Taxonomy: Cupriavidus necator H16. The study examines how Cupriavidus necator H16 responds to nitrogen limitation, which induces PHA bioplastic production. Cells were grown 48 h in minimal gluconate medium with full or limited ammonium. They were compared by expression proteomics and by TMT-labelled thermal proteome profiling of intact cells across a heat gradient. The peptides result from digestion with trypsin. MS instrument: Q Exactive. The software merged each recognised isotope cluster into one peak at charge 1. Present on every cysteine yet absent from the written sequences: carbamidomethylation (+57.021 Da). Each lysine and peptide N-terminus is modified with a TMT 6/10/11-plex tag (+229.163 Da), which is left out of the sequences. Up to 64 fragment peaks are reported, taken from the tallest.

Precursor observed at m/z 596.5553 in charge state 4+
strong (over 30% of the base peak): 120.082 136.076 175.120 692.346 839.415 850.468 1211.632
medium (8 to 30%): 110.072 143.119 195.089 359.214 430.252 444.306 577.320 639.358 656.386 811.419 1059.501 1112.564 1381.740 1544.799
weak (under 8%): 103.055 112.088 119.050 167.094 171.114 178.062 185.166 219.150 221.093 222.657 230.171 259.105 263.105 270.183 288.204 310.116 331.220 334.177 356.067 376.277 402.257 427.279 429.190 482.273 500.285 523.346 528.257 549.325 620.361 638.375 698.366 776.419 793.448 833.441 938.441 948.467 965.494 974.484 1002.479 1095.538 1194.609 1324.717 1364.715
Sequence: EAFDFYGIVFDGHPDLRR (prob. 0.99)
Monoisotopic mass: 2382.1960 Da; Mass error: -1.6 ppm; Matched intensity: 93%; Cleavages seen: 16 of 17; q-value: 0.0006; Protein: NADH-quinone oxidoreductase subunit C (nuoC, Q0KCS8); Taxon: Cupriavidus necator; Observed mass: 2382.192 Da
Assignments: 110.072 imm(H), 112.088 imm(R-NH3), 120.082 imm(F), 136.076 imm(Y), 143.119 internal-GI-CO, 167.094 internal-GH-CO, 171.114 internal-GI, 175.120 y(1), 195.089 internal-GH, 221.093 internal-YG, 222.657 y(3)++, 230.171 intact tag, 263.105 internal-FD, 270.183 internal-GIV, 310.116 internal-DGH, 331.220 y(2), 334.177 internal-YGI, 359.214 b(1), 402.257 a(2), 427.279 y(3)-NH3, 430.252 b(2), 444.306 y(3), 482.273 internal-PDLR, 549.325 a(3), 577.320 b(3), 638.375 y(5)-H2O, 639.358 y(5)-NH3, 656.386 y(5), 692.346 b(4), 776.419 y(6)-NH3, 793.448 y(6), 811.419 a(5), 833.441 y(7)-NH3, 839.415 b(5), 850.468 y(7), 948.467 y(8)-NH3, 965.494 y(8), 974.484 a(6), 1002.479 b(6), 1059.501 b(7), 1095.538 y(9)-NH3, 1112.564 y(9), 1194.609 y(10)-NH3, 1211.632 y(10), 1324.717 y(11), 1364.715 y(12)-NH3, 1381.740 y(12), 1544.799 y(13)